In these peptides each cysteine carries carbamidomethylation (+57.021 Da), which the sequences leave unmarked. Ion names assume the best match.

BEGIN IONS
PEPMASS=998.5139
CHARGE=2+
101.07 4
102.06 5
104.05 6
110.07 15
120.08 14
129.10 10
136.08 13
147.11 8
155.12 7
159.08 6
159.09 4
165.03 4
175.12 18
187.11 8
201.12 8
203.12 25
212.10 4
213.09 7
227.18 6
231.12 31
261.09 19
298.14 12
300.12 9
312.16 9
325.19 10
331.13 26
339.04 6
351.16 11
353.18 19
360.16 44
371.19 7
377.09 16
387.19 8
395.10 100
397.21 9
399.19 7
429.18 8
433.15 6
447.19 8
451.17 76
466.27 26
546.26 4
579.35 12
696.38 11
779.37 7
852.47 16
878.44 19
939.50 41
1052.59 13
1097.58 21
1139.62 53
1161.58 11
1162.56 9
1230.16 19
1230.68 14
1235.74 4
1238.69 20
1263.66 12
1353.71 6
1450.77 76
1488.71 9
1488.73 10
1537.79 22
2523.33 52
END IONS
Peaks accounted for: 175.12 [y1], 696.38 [y5], 852.47 [y7], 939.50 [y8], 1052.59 [y9], 1139.62 [y10], 1238.69 [y11], 1353.71 [y12], 1450.77 [y13], 1537.79 [y14], 231.12 [b2], 360.16 [b3], 546.26 [b5], 203.12 [a2], 300.12 [int(SPD)], 312.16 [int(PDV)], 399.19 [int(VSPD)], 447.19 [int(MEVS)], 101.07 [Q immonium], 102.06 [E immonium], 104.05 [M immonium], 120.08 [F immonium]
First choice: VMEVSPDVSISGVFQFVR (99%)
Modifications: none
Formula: C90H142N22O27S
Monoisotopic mass: 1995.0135 Da
Error: -0.2 ppm
Bonds covered: 12 of 17
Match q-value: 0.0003
Residues whose order the peaks leave open: V1-M2, G12-V13, F14-V17

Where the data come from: Origin (species): Trypanosoma brucei. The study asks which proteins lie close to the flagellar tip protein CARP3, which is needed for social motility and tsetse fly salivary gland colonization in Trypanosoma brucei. Cleaved with trypsin. Measurements were performed with Q Exactive as the instrument. Fragment m/z values are singly charged equivalents where a charge could be assigned, and as recorded otherwise.